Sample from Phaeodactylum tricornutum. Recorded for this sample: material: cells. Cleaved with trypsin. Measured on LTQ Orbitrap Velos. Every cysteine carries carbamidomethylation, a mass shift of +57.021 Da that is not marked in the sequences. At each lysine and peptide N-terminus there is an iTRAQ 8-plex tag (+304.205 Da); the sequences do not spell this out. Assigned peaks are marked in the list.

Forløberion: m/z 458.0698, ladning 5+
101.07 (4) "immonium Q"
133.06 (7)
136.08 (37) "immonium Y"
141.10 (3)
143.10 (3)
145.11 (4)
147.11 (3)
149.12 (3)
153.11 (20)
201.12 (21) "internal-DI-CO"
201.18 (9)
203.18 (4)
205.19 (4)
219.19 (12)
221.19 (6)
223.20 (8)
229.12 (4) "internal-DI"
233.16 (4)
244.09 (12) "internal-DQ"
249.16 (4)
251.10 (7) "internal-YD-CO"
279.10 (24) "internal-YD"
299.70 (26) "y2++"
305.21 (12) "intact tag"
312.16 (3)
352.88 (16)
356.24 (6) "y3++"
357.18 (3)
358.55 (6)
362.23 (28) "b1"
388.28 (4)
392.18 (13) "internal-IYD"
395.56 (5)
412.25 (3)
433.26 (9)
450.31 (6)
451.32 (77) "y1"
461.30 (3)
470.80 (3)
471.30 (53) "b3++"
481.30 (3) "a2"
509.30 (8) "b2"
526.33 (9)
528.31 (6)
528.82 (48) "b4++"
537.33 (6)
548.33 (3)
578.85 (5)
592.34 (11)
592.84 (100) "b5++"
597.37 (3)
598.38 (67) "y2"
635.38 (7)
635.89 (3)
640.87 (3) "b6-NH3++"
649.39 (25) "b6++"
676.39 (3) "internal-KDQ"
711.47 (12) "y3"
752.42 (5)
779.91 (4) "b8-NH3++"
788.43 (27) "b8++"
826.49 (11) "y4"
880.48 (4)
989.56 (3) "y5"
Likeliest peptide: GFKDQIYDIFK
Probability correct: 0.99
Modified residues: only the fixed ones
Precursor error: -2.7 ppm
Intensity explained: 75%
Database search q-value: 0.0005
Source protein: RNA helicase (PTTT1_LOCUS44432, A0A8J9X627)
Observed mass: 2285.313 Da
Order not shown by the fragments: none